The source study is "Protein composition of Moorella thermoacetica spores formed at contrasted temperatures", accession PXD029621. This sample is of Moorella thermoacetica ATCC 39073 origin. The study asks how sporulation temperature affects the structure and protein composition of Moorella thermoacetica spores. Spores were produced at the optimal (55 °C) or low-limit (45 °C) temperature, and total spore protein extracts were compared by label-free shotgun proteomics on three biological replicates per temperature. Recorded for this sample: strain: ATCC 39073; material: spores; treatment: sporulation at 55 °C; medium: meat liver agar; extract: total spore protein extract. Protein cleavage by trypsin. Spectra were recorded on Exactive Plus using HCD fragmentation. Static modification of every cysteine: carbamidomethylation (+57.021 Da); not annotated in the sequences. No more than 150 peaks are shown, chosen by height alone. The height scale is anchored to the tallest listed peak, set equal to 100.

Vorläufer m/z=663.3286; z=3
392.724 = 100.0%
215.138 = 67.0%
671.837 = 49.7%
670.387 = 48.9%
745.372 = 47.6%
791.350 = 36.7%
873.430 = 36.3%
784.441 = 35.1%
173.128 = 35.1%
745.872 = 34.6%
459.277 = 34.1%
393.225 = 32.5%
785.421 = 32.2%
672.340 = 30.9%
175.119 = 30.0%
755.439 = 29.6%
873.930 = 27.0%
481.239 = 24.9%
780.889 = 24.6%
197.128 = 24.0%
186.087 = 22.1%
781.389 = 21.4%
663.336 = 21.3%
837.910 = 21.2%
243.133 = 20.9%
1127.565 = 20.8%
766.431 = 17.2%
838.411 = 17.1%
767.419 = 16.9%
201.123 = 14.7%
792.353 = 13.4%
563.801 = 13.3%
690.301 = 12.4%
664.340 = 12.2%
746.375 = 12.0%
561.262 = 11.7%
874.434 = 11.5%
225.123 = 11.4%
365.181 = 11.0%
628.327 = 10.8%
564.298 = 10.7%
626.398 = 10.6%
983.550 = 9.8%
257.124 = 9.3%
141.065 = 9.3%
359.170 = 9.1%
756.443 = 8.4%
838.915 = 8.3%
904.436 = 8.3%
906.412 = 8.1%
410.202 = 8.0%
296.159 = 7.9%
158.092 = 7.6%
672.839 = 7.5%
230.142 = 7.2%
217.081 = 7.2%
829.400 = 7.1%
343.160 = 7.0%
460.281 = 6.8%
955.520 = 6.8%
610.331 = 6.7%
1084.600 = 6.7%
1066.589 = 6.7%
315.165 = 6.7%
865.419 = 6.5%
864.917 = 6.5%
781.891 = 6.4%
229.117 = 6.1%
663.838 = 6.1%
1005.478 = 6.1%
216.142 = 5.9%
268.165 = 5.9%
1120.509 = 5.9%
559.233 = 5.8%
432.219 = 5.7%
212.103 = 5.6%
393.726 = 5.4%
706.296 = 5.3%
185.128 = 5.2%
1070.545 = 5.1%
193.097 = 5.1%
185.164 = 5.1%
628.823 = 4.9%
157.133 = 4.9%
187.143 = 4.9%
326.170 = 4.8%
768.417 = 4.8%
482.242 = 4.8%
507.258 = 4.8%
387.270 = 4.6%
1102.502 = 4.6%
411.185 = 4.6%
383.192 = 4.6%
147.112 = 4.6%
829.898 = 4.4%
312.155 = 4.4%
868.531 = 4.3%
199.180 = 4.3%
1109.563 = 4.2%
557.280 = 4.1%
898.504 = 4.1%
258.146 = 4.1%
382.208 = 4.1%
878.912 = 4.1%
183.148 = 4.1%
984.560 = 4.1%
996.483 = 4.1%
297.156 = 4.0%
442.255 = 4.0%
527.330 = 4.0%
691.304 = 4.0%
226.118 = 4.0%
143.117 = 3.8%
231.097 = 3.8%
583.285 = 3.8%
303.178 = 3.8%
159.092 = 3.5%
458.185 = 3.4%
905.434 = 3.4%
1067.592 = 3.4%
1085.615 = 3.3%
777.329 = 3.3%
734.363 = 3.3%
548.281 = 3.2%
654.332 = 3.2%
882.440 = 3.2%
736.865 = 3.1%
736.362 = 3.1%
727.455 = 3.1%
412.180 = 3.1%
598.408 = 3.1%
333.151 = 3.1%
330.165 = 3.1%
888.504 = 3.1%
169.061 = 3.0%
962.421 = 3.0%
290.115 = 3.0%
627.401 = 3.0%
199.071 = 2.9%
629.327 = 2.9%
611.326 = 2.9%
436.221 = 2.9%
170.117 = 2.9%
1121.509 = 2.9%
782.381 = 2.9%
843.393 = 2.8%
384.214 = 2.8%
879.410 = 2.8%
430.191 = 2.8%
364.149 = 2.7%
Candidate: ELANAFSELNDPIDQRR (0.90)
Modifications: none; Residues the ladder does not order: E1-L2, N10-D11, P12-D14, Q15-R16
Fragment annotation: [(157.133, "internal LA-CO"), (158.092, "y(1)-NH3"), (175.119, "y(1)"), (185.128, "internal LA"), (186.087, "internal AN"), (199.071, "internal SE-H2O"), (201.123, "internal ID-CO"), (215.138, "a(2)"), (216.142, "a(2) 13C"), (217.081, "internal SE"), (225.123, "b(2)-H2O"), (229.117, "internal ID"), (230.142, "y(3)++"), (243.133, "b(2)"), (257.124, "internal ANA"), (296.159, "b(3)-H2O"), (312.155, "internal SEL-H2O"), (326.170, "internal DPI"), (330.165, "internal SEL"), (343.160, "internal LND"), (364.149, "internal FSE"), (384.214, "y(6)-NH3++"), (392.724, "y(6)++"), (393.225, "y(6)++ 13C"), (393.726, "y(6)++ 13C2"), (410.202, "b(4)-H2O"), (411.185, "b(4)-NH3"), (442.255, "y(3)-NH3"), (459.277, "y(3)"), (460.281, "y(3) 13C"), (481.239, "b(5)-H2O"), (482.242, "b(5)-H2O 13C"), (507.258, "y(8)++"), (557.280, "y(4)-NH3"), (563.801, "y(9)++"), (564.298, "y(9)++ 13C"), (610.331, "internal PIDQR"), (628.327, "y(10)++"), (628.823, "y(10)++ 13C"), (629.327, "y(10)++ 13C2"), (671.837, "y(11)++"), (672.340, "y(11)++ 13C"), (672.839, "y(11)++ 13C2"), (736.362, "y(12)-H2O++"), (736.865, "y(12)-NH3++"), (745.372, "y(12)++"), (745.872, "y(12)++ 13C"), (746.375, "y(12)++ 13C2"), (766.431, "y(6)-H2O"), (767.419, "y(6)-NH3"), (768.417, "y(6)-NH3 13C"), (780.889, "y(13)++"), (781.389, "y(13)++ 13C"), (781.891, "y(13)++ 13C2"), (784.441, "y(6)"), (829.400, "y(14)-NH3++"), (829.898, "y(14)-NH3++ 13C"), (837.910, "y(14)++"), (838.411, "y(14)++ 13C"), (838.915, "y(14)++ 13C2"), (864.917, "y(15)-NH3++"), (865.419, "y(15)-NH3++ 13C"), (873.430, "y(15)++"), (873.930, "y(15)++ 13C"), (874.434, "y(15)++ 13C2"), (882.440, "y(7)-NH3"), (996.483, "y(8)-NH3"), (1109.563, "y(9)-NH3")]